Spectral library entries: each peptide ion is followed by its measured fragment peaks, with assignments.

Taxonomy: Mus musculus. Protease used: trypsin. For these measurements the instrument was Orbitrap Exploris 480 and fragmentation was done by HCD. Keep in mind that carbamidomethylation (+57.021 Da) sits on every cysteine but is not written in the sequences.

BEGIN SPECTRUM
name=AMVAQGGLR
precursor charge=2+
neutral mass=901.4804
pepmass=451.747
#m/z|relative abundance|label
110.071|22|
112.087|5|imm R-NH3
120.081|5|
127.086|22|
129.102|40|
130.086|13|
136.076|50|
141.102|14|
145.097|15|
147.113|19|
158.092|11|y1-NH3
159.091|9|
173.092|6|
175.090|20|a2
175.119|100|y1
195.088|7|
197.128|14|
203.085|21|b2
215.139|9|
235.118|6|
249.159|27|
260.197|5|
271.176|13|y2-NH3
272.173|12|
277.154|12|
312.178|9|
387.172|7|
402.245|12|y4
416.233|11|y8^2+
434.242|16|
530.302|12|y5
601.341|31|y6
604.271|21|
604.372|5|
700.409|28|y7
702.385|7|
703.378|6|
715.398|8|
732.428|5|
790.363|19|
END SPECTRUM
How sure: confident

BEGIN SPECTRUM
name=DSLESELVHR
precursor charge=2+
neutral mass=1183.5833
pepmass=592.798
#m/z|relative abundance|label
110.071|12|imm H
120.080|17|
129.102|18|
130.086|5|
136.076|8|
147.113|10|
155.118|5|
173.128|18|internal SL-CO
175.071|19|a2
175.119|34|y1
185.056|6|b2-H2O
187.144|7|
201.123|10|internal SL
203.066|22|b2
215.139|13|internal LE-CO
219.115|7|
231.113|5|
243.134|14|internal LE
246.126|6|
254.149|7|
270.144|7|
295.151|7|y2-NH3
298.140|32|b3-H2O
312.179|21|y2
316.150|7|b3
323.134|10|
330.167|6|internal SLE
411.246|20|y3
426.223|6|y7-H2O^2+
524.330|27|y4
653.372|23|y5
723.380|5|y6-NH3
731.373|6|
740.404|100|y6
781.333|9|
838.442|9|
851.438|18|y7-H2O
869.446|79|y7
912.379|10|
982.532|15|y8
END SPECTRUM
How sure: confident